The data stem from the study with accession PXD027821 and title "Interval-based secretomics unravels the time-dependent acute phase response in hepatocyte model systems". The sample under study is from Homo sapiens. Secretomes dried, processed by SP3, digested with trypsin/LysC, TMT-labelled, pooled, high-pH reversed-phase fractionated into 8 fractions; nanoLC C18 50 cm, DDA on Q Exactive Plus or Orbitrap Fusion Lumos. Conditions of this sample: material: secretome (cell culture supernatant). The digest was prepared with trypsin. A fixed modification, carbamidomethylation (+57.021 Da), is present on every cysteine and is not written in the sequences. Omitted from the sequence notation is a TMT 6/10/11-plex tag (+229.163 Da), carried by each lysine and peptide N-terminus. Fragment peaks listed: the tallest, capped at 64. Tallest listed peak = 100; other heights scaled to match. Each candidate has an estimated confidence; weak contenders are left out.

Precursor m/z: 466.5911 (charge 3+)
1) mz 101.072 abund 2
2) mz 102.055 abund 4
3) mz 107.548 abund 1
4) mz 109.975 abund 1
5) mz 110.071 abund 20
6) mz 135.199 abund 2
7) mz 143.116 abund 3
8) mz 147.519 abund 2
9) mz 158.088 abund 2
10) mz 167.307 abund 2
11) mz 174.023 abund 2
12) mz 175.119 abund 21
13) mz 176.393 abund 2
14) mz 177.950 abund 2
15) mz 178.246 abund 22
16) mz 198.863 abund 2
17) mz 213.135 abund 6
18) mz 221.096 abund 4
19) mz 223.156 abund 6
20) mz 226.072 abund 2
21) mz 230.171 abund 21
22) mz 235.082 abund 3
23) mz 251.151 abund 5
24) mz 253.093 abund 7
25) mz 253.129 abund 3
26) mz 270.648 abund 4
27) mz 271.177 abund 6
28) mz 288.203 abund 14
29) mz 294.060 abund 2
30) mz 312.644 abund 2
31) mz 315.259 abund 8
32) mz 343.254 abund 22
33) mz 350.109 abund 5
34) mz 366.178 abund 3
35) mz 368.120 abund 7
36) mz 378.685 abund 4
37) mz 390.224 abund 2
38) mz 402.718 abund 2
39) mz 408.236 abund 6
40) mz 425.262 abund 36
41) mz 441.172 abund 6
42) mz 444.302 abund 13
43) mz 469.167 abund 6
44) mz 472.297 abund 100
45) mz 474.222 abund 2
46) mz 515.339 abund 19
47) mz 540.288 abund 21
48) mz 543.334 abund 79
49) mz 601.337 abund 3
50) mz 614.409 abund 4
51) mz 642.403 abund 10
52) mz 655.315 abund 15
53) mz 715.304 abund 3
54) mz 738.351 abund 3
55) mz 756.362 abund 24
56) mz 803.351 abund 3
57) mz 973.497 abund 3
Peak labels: 175.119 = y1 +R; 288.203 = y2 +I; 425.262 = y3 +H; 213.135 = y3^2+; 540.288 = y4 +D; 270.648 = y4^2+; 655.315 = y5 +D; 756.362 = y6 +T; 378.685 = y6^2+; 343.254 = b1 +L; 472.297 = b2 +Q[Deamidated]; 543.334 = b3 +A; 642.403 = b4 +V; 973.497 = b7 +TDD; 271.177 = y2-NH3; 408.236 = y3-NH3; 738.351 = y6-H2O; 315.259 = a1; 444.302 = a2; 515.339 = a3; 614.409 = a4; 223.156 = int(HI-CO); 251.151 = int(HI); 253.093 = int(DH); 366.178 = int(DHI); 368.120 = int(DDH); 469.167 = int(TDDH); 110.071 = imm H; 230.171 = cleaved tag
Putative IDs:
1. LQ[Deamidated]AVTDDHIR [99%]
Mods: deamidation on Q2 | Bonds covered: 9 of 9 | Protein: Flavin reductase (NADPH) (BLVRB, P30043) | Residues: 125-134 | Measured neutral mass: 1396.751 Da